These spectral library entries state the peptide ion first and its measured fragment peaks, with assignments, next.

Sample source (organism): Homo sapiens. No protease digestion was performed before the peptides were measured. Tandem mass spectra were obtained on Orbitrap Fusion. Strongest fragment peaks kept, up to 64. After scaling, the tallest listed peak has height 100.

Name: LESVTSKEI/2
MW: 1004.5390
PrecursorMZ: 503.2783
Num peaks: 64
102.055 17 E immonium
110.071 8
118.086 5
129.102 79
132.102 8 y1
149.045 5
159.113 17
167.056 24
171.077 8
173.446 6
187.108 13
189.087 16
195.088 5
197.129 15
215.139 100 a2
216.134 23
217.082 16
231.171 5
239.095 9
240.135 7
243.134 58 b2
270.145 7 internal SVT-H2O
281.051 6
281.162 5
288.156 10 internal SVT
299.062 73
299.172 6 internal TSK-H2O
310.152 10
312.156 19 b3-H2O
314.137 5
317.182 20 internal TSK
324.148 6
330.166 12 b3
344.977 21
345.177 9 internal SKE
357.178 10
359.030 11
374.673 6
388.671 17
389.240 22 y3
415.037 14
428.216 7
446.225 25 internal TSKE
476.273 19 y4
520.224 15
539.283 5
545.294 5
548.222 28
560.257 10
577.321 35 y5
604.340 6
605.354 5
614.315 15
619.297 7
632.326 35
647.289 16
676.390 5 y6
743.363 11
745.413 10 b7
761.368 7
763.420 42 y7
776.333 25
874.453 9 b8
892.465 10 y8
Conf.: 99%

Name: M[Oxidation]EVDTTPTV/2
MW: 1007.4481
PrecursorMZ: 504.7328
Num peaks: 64
110.071 3
118.086 13 y1
120.081 11
129.102 14
136.075 4
147.113 6
153.102 3
167.055 53
168.055 7
171.113 17
173.436 4
173.446 21
183.113 5
185.092 7
196.828 3
199.108 21
201.123 5 y2-H2O
219.134 17 y2
219.600 3
228.135 3
229.119 16
238.120 3
239.095 4
244.166 22
249.091 21 a2
259.076 7 b2-H2O
277.085 23 b2
284.126 3
298.176 25 y3-H2O
300.063 69
300.119 5
301.059 38
312.155 7 b3-CH4SO
316.187 27 y3
336.119 4
341.219 22
344.977 13
346.975 12
360.028 7
360.123 7
376.153 42 b3
415.040 5
416.038 26
417.035 11
418.995 26
420.381 6
420.431 6
420.462 4
444.777 4
491.181 19 b4
513.582 4
555.307 37
560.332 4
574.219 8 b5-H2O
597.116 100
629.285 7
640.396 57
657.257 18
668.392 80
675.268 15 b6-H2O
690.945 27
717.051 10
800.808 6
877.139 11
Conf.: 99%

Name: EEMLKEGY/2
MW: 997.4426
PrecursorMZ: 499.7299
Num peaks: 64
102.055 13 a1
104.053 30 M immonium
129.066 7
129.102 69
136.076 21 Y immonium
159.113 67
165.055 9
167.082 11
171.149 10
173.444 6
182.082 24 y1
183.149 6
187.108 51
195.077 18
201.134 6
212.103 9
213.087 14
217.137 11
231.098 22 a2
239.103 7 y2
240.135 15
241.082 17 b2-H2O
241.155 6
242.187 17
258.109 8
258.145 13
259.093 11 b2
265.158 5
275.172 6
286.177 24
315.167 5 internal KEG
339.203 23
350.135 6 y3-H2O
353.183 9
354.165 5
371.192 9
371.230 8 internal LKE
372.123 12 b3-H2O
385.220 12
386.202 20
403.231 8
430.242 22
441.248 6
467.262 9
479.189 14
484.259 6
490.779 8
496.241 74 y4
502.270 16 internal EMLK
512.283 8
516.314 8
529.310 91
591.315 5 y5-H2O
596.344 7
609.325 40 y5
613.368 100
628.378 16
642.391 7
712.436 19
724.333 6
740.365 18 y6
741.463 25
811.506 11
870.500 6
Conf.: 99%

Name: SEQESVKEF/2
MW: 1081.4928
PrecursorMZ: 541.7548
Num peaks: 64
101.069 13
102.055 12 E immonium
110.071 5
120.081 23 F immonium
126.055 15
129.102 100
136.076 8
154.050 19
159.113 6
166.086 30 y1
171.077 22
173.447 4
189.087 71 a2
195.077 8
195.113 7
199.071 7 b2-H2O
212.103 6
213.087 8
217.082 42 b2
226.119 8
228.171 11 internal VK
240.098 15 internal EQ-H2O
240.135 11 internal KE-H2O
241.082 15
243.145 8
244.166 4
258.109 18 internal EQ
258.145 7 internal KE
277.119 25 y2-H2O
281.197 6
310.104 6
315.204 6 internal SVK
327.130 17 b3-H2O
328.115 7 b3-NH3
333.166 7
342.172 10
345.141 18 b3
399.189 9
423.224 70 y3
426.199 11
426.234 9
444.244 21 internal ESVK
461.219 7
522.294 10 y4
546.305 21
547.307 35
554.294 10
555.280 17
573.290 14
609.326 21 y5
643.357 18
665.330 5
666.311 11
684.322 34
701.348 6
720.358 10 y6-H2O
738.369 14 y6
741.421 4
817.520 5
848.413 49 y7-H2O
849.405 19 y7-NH3
866.425 5 y7
871.865 4
871.993 6
Conf.: 99%

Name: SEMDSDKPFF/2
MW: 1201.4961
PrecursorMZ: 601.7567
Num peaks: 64
102.054 13 E immonium
104.053 26 M immonium
110.071 4
120.081 32 F immonium
126.055 18
129.102 71
136.076 9
154.050 24
166.086 20 y1
171.077 30
173.444 20
186.087 9
189.087 100 a2
195.076 5
199.071 3 b2-H2O
217.082 85 b2
217.133 23
226.119 19
231.098 13
241.082 17
244.129 14
247.075 18
259.093 5
280.094 3
284.088 12
297.119 5
313.153 20 y2
315.130 9
316.677 4
318.094 4 internal DSD
331.163 9 internal SDK
334.107 3 internal MDS
344.171 3
361.199 6
373.185 4
373.221 4 internal KPF
410.208 46 y3
414.145 4
421.547 4
421.617 4
428.180 7
432.235 15
443.235 4
446.187 9 internal DSDK
449.134 17 internal MDSD
489.249 33
524.160 6
538.303 13 y4
541.188 5
545.320 46
559.218 5
575.286 4
577.229 10
644.385 33
674.275 5
690.313 5
740.362 36 y6
759.415 40
793.343 5
821.337 15
855.386 48 y7
879.468 5
944.502 48
986.425 39 y8
Conf.: 99%